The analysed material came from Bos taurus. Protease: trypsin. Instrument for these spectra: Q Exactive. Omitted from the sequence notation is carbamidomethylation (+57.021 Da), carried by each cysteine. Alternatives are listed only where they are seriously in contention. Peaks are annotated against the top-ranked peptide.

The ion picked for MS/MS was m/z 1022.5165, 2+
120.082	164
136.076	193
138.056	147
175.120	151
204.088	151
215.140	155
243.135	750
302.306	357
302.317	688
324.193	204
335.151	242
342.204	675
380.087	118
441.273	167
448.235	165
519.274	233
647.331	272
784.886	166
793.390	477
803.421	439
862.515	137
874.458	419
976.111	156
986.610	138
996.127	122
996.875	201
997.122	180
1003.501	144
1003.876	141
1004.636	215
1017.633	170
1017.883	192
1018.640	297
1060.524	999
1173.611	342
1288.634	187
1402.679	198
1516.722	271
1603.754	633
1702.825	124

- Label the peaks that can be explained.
  y1+ +R (175.120) | y2+ +C (335.151) | y3+ +L (448.235) | y4+ +A (519.274) | y5+ +Q (647.331) | y7+ +GV (803.421) | y8+ +A (874.458) | y9+ +E (1003.501) | y10+ +G (1060.524) | y11+ +I (1173.611) | y12+ +D (1288.634) | y13+ +N (1402.679) | y14+ +N (1516.722) | y15+ +S (1603.754) | y16+ +V (1702.825) | b2+ +EL (243.135) | b3+ +V (342.204) | b4+ +V (441.273) | b3-H2O+ (324.193) | a2+ (215.140)

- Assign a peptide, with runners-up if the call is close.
  ELVVSNNDIGEAGVQALCR (firm, 99%)

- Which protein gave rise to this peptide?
  Ribonuclease inhibitor (RNH1, A0AAA9SSX1), residues 243 to 261.

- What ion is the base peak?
  You are looking at y10+ at m/z 1060.524, which corresponds to the last 10 residues (GEAGVQALCR), charge 1+.